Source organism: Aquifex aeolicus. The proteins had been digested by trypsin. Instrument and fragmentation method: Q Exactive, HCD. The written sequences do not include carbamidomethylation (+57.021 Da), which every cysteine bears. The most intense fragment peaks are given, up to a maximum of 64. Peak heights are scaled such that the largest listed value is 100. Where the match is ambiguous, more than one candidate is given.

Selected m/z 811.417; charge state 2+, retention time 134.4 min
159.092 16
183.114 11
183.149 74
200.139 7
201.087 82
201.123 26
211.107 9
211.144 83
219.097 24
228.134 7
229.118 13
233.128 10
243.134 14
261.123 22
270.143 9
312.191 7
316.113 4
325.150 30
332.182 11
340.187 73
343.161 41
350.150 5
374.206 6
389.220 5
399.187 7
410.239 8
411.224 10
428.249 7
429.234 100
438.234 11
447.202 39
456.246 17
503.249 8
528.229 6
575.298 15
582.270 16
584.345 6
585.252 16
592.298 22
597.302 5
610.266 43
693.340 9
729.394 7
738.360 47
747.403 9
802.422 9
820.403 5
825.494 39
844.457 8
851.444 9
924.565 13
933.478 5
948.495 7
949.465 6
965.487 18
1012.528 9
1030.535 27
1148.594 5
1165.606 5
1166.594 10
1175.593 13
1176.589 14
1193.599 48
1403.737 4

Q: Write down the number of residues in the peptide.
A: Length: 13 residues.

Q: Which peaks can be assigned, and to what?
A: y2 +EA (219.097), y3 +L (332.182), y4 +P (429.234), y5 +Y (592.298), y9 (1166.594), b2 +EV (229.118), b3 +N (343.161), b4 +L (456.246), b5 +K (584.345), b7 +PY (844.457), b8 +W (1030.535), b9 +Y (1193.599), b9++ (597.302), b11 +PL (1403.737), y2-H2O (201.087), y4-H2O (411.224), b2-H2O (211.107), b3-H2O (325.150), b4-H2O (438.234), b8-H2O (1012.528), b9-H2O (1175.593), a2 (201.123), a4 (428.249), a9 (1165.606), internal-PL-CO (183.149), internal-NL-CO (200.139), internal-PL (211.144), internal-NL (228.134), internal-PY-CO (233.128), internal-LE (243.134), internal-PY (261.123), internal-PLE (340.187), internal-YW (350.150), internal-YPL (374.206), internal-KPY (389.220), internal-PYW (447.202), internal-YPLE (503.249), internal-KPYW (575.298), internal-PYWY (610.266), internal-PYWYPL (820.403), Imm-W (159.092), b9-H2O iso1 (1176.589)

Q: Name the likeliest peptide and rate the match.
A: EVNLKPYWYPLEA
Reliability: probable
Alternative assignments: n/a

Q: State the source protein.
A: Uncharacterized protein aq_1369 (aq_1369, O67381), residues 248 to 260.

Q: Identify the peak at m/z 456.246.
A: m/z 456.246 is assigned as b4, that is, the first 4 residues (EVNL), charge 1+.